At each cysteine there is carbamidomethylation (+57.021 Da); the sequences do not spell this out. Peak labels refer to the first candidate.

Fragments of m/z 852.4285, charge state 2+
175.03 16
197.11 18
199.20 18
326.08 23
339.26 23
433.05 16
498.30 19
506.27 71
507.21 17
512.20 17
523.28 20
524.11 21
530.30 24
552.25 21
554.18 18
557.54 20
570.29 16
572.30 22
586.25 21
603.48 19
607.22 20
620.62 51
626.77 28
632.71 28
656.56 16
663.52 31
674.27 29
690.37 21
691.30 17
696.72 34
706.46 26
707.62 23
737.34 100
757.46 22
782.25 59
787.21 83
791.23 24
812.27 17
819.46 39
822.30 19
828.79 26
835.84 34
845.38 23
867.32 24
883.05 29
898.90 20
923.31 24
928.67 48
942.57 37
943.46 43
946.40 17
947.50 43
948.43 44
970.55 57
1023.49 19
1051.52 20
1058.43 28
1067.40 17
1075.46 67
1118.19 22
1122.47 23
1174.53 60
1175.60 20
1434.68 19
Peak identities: y1 at 175.03, y4 at 506.27, y7 at 819.46, y8 at 947.50, y9 at 1075.46, y10 at 1174.53, b4 at 530.30, b6 at 757.46, y6-NH3 at 674.27, y9-NH3 at 1058.43, b2-H2O at 197.11, b3-H2O at 326.08, b4-H2O at 512.20, b7-H2O at 867.32, y4 M+1 at 507.21, y10 M+1 at 1175.60
Possible identities:
1. LTEWVQQQGQPAYR [99%]
Formula: C76H114N22O23 | Monoisotopic mass: 1702.8427 Da | Precursor error: -0.2 ppm | Bond coverage: 6 of 13 | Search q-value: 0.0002 | Protein's organism: Trichodesmium erythraeum | Precursor neutral mass: 1702.842 Da | Order not fixed by the main ion series: L1-W4, Q8-Q10, P11-Y13

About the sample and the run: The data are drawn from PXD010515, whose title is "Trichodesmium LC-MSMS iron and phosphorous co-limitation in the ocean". Sample source (organism): Trichodesmium erythraeum IMS101. The sample: strain: IMS101. Proteolytic enzyme: trypsin. Instrument of acquisition: Orbitrap Fusion. Fragments were measured at unit resolution, so match them within 0.5 m/z.